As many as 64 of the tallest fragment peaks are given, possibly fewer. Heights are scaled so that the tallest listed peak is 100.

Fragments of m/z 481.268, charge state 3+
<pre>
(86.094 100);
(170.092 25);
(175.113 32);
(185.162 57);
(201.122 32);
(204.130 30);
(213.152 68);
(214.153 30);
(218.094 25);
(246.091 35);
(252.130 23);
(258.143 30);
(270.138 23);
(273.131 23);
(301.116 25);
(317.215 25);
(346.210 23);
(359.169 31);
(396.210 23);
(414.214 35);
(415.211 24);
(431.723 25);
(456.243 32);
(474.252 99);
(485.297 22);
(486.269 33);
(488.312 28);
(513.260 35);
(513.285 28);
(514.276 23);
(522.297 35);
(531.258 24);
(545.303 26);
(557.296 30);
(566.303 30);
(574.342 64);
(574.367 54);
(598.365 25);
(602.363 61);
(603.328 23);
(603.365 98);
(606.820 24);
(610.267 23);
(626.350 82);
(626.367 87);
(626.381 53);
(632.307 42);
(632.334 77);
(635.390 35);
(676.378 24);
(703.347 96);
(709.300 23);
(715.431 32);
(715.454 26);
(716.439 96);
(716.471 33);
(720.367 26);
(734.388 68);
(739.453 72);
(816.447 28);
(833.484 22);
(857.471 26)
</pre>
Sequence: HYIVLLASAPTEK
How sure: firm
Mods: none
Monoisotopic mass: 1440.7977 Da
Matched intensity: 26%
Bonds covered: 7 of 12
Protein match: Poly(A) polymerase alpha (PAPOLA, P51003)
Position in protein: 373-385
Taxon: Homo sapiens
Stretches of unproven order: H1-I3, P10-K13
Identified fragments:
474.25 y4
545.30 y5
632.33 y6
816.45 y8
414.21 b3
513.29 b4
626.37 b5
739.45 b6
258.14 y2-H2O
456.24 y4-H2O
396.21 b3-H2O
273.13 a2
86.09 immonium L/I

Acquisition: Source organism: Homo sapiens. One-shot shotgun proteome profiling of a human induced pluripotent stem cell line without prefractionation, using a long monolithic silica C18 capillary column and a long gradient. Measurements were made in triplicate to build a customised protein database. Recorded for this sample: strain: 201B7 induced pluripotent stem cell line (passage 32); material: cell lysate tryptic digest. Enzyme: trypsin. These spectra were measured on TripleTOF 5600.